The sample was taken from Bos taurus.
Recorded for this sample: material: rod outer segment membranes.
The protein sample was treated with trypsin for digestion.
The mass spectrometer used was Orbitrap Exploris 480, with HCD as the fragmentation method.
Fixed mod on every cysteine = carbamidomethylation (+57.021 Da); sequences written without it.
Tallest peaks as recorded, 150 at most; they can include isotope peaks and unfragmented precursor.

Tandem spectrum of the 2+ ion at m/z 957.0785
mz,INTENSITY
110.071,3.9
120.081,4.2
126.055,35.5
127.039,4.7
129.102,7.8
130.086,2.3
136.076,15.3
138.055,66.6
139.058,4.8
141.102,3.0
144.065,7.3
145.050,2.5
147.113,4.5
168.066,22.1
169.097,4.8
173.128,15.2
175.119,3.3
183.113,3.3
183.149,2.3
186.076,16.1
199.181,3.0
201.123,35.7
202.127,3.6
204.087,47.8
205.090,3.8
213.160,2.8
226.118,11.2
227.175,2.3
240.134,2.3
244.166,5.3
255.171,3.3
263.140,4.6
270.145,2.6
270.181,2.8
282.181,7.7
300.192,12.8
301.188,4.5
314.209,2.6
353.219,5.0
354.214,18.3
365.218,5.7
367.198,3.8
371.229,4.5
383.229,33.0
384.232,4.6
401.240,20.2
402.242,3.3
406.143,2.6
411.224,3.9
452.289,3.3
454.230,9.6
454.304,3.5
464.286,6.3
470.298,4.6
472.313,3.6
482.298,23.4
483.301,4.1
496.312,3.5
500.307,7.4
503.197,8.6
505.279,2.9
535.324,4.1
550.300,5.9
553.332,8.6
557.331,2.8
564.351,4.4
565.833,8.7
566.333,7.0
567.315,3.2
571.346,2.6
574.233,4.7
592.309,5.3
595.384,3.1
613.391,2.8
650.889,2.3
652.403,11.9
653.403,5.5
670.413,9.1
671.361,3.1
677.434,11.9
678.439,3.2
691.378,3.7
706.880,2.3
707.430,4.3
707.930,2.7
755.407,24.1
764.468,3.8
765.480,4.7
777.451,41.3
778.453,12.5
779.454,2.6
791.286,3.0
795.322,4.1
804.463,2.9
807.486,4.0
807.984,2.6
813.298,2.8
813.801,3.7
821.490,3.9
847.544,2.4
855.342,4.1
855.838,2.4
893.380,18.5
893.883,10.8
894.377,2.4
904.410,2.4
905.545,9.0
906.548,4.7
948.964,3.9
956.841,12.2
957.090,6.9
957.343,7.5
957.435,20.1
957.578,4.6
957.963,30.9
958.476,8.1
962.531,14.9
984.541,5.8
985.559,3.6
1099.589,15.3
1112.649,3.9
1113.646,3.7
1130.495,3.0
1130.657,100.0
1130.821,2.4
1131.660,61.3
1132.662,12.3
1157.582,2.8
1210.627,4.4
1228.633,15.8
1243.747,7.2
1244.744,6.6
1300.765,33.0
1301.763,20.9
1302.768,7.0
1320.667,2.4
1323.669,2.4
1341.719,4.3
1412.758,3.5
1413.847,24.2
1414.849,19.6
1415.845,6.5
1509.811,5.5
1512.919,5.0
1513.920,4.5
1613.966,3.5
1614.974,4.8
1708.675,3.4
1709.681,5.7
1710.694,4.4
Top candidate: SLVTVLGIPQKPIISGYK
Match probability: 99%
PTMs: none
Monoisotopic mass: 1912.1397 Da
Mass error: +1.4 ppm
Matched intensity: 54%
Bond coverage: 13 of 17
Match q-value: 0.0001
Protein: Cell adhesion molecule 3 (CADM3, A0A3Q1M7P7)
Protein positions: 159-176
Organism: Bos taurus
Measured neutral mass: 1912.142 Da
Matched peaks:
1130.657	y10
1131.660	y10 M+1
777.451	y7
201.123	b2
1300.765	y12
383.229	b4-H2O
1413.847	y13
482.298	b5-H2O
1301.763	y12 M+1
401.240	b4
1414.849	y13 M+1
354.214	internal-PQK
136.076	imm(Y)
173.128	a2
300.192	b3
778.453	y7 M+1
1132.662	y10 M+2
652.403	b7-H2O
677.434	internal-PQKPII
226.118	internal-PQ
454.230	y4
670.413	b7
905.545	y8
565.833	y10++
129.102	y1-H2O
282.181	b3-H2O
500.307	b5
1243.747	y11
566.333	y10++ M+1
1302.768	y12 M+2
1244.744	y11 M+1
1415.845	y13 M+2
653.403	b7-H2O M+1
1512.919	y14
1614.974	y15 M+1
765.480	b8-H2O
906.548	y8 M+1
384.232	b4-H2O M+1
1513.920	y14 M+1
371.229	internal-TVLG
147.113	y1
564.351	internal-PQKPI
707.430	y13++
483.301	b5-H2O M+1
807.486	y15++
1112.649	y10-H2O
367.198	y3
1113.646	y10-H2O M+1
472.313	a5
202.127	b2 M+1
1613.966	y15
183.113	b2-H2O
402.242	b4 M+1
678.439	internal-PQKPII M+1
567.315	y5
595.384	b6-H2O
199.181	internal-II-CO
613.391	b6
213.160	internal-LV
270.181	internal-VLG
707.930	y13++ M+1
779.454	y7 M+2
314.209	internal-LVT
807.984	y15++ M+1
650.889	y12++
130.086	y1-NH3
227.175	internal-II